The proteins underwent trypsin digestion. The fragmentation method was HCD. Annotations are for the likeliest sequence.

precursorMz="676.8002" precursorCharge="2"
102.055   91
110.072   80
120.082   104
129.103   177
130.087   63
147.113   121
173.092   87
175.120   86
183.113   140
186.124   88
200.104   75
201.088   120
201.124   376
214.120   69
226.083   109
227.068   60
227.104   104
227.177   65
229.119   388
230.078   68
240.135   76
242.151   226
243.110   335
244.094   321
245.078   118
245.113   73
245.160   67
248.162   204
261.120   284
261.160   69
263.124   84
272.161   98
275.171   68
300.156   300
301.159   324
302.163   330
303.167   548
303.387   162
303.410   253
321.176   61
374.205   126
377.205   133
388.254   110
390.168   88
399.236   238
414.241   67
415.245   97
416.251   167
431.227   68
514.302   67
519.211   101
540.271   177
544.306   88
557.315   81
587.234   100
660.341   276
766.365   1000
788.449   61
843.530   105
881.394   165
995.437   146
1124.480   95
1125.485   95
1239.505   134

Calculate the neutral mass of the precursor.
The expression (m/z − 1.00728) × 2 evaluates to 1351.586 Da.

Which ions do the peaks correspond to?
mz,ion
147.113,y1
248.162,y2
377.205,y3
540.271,y4
766.365,y6
881.394,y7
995.437,y8
1124.480,y9
1239.505,y10
229.119,b2
587.234,b5
129.103,y1-H2O
130.087,y1-NH3
201.124,a2
390.168,internal PEY
519.211,internal PEYE
102.055,immonium E
1125.485,y9 isotope

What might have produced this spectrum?
LDENDPEYETK
Certainty: 99%

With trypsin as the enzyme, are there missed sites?
Count: 0.